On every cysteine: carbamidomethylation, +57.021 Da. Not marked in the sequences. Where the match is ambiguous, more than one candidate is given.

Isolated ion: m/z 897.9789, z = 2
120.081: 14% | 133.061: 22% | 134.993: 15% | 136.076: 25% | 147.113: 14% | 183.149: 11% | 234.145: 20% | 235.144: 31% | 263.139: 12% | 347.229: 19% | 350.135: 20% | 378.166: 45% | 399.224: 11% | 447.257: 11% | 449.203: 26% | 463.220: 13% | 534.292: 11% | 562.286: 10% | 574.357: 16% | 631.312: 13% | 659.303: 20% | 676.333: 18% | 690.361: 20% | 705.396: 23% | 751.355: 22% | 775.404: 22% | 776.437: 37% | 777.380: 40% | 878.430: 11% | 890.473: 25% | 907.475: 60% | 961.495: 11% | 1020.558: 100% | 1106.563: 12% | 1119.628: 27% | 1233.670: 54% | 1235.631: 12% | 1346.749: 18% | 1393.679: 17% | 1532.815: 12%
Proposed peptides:
1) VYDALNVLMAMNIISK | 99%
Calculated monoisotopic mass: 1793.9420 Da | Matched intensity: 71% | Bond coverage: 13 of 15 | Observed mass: 1793.943 Da | Order not fixed by the main ion series: V1-Y2, N12-I13
Marked peaks:
y1+	147.113
y2+	234.145
y3+	347.229
y5+	574.357
y6+	705.396
y7+	776.437
y8+	907.475
y9+	1020.558
y10+	1119.628
y11+	1233.670
y12+	1346.749
y14+	1532.815
b2+	263.139
b3+	378.166
b4+	449.203
b5+	562.286
b6+	676.333
b7+	775.404
b6-NH3+	659.303
a2+	235.144
a5+	534.292
internal YDA	350.135
internal YDAL	463.220
imm. Y	136.076

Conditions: Taxonomy: Homo sapiens. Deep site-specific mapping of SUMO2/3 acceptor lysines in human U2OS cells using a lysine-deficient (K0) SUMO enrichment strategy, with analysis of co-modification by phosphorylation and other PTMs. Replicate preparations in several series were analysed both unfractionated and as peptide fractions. Proteolytic enzyme: trypsin. Fragmentation was carried out by HCD.